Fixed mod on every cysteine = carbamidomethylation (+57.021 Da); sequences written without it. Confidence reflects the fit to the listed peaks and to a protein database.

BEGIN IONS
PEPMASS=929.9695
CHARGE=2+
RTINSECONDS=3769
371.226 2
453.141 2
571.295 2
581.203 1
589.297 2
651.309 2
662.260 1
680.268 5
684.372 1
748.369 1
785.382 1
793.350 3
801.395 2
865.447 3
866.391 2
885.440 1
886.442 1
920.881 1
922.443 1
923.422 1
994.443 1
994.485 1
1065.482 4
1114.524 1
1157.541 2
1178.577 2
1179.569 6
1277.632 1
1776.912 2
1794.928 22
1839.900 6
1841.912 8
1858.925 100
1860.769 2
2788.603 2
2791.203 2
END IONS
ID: EKLM[Oxidation]ALYETISQAM[Oxidation]KA [0.90]
Monoisotopic mass: 1857.9216 Da
Precursor mass error: +1.5 ppm
Cleavages seen: 8 of 15
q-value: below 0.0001
Order not fixed by the main ion series: E1-K2, M4-A5, T9-I10, S11-K15
Fragment matches:
| m/z | ion |
|---|---|
| 371.226 | b3 |
| 589.297 | b5 |
| 651.309 | y6 |
| 684.372 | b6-H2O |
| 801.395 | y14++ |
| 865.447 | b7 |
| 885.440 | b15++ |
| 994.485 | b8 |
| 1157.541 | y10 |
| 1277.632 | b11-H2O |
| 1858.925 | p |

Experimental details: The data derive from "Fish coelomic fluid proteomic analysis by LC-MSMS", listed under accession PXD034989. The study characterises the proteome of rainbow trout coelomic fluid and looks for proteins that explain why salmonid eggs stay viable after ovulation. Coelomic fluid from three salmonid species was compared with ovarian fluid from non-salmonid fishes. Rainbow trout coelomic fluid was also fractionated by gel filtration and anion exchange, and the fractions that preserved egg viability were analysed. Protease used: trypsin. The measurements were made on timsTOF Pro.